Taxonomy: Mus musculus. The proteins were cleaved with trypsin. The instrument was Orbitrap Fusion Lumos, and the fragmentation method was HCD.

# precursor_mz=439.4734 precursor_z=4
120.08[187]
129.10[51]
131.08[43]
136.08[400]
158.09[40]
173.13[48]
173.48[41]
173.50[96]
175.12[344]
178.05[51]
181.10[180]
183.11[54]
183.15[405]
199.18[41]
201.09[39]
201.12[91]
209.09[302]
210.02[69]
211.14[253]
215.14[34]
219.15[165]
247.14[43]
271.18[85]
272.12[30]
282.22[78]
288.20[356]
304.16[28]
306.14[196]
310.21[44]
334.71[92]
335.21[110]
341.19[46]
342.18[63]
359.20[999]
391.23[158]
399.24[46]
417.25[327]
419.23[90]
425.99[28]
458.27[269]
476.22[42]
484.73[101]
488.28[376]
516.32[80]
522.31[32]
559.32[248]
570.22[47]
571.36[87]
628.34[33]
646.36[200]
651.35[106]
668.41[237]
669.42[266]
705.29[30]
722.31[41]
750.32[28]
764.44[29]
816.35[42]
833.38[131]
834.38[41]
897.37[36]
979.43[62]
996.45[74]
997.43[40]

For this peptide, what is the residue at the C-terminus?
Arginine, R.

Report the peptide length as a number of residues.
Number of residues: 16.

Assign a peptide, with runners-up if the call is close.
VFDKDGNGYISAAELR [99%]

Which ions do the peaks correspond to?
mz,ion
120.08,immonium F
136.08,immonium Y
158.09,y1-NH3+
175.12,y1+
219.15,a2+
247.14,b2+
271.18,y2-NH3+
272.12,internal AAE
288.20,y2+
399.24,y3-H2O+
417.25,y3+
488.28,y4+
559.32,y5+
628.34,y6-H2O+
646.36,y6+
816.35,b8-NH3+
833.38,b8+
979.43,b9-NH3+
996.45,b9+

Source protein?
Calmodulin-1 (Calm1, P0DP26), residues 92 to 107 (not unique: other genes encoding it, 1).

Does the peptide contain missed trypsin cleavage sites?
After K4; 1 in total.

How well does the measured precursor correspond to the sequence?
Calculation gives m/z 439.4732, hence an error of +0.6 ppm.